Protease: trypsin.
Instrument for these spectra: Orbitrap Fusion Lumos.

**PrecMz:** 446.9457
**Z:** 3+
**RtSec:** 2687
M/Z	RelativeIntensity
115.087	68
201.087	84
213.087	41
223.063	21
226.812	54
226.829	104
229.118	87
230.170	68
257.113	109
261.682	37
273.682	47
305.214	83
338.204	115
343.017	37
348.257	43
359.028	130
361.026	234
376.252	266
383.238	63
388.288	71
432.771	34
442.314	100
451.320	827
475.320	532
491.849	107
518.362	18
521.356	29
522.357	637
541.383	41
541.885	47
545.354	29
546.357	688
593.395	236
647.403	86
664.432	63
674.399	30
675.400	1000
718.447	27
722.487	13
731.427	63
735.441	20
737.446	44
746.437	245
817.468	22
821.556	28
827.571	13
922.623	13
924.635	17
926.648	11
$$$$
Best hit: [TMTpro]-AVAEAAAK[TMTpro]
Probability: 0.99
Modified residues: a TMTpro tag on the N-terminus and a TMTpro tag on K8
Formula: C47[13C]14H105N11[15N]4O17
Bond coverage: 7 of 7
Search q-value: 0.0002
Neutral mass: 1337.815 Da
Residues whose order the peaks leave open: none
Peak labels:
b4	675.400
y1	451.320
b3	546.357
y2	522.357
b2	475.320
b1	376.252
b5	746.437
y3	593.395
y4-NH3	647.403
internal-AE	201.087
intact tag	305.214
y4	664.432
a1	348.257
y2++	261.682
a5	718.447
b6	817.468
a3	518.362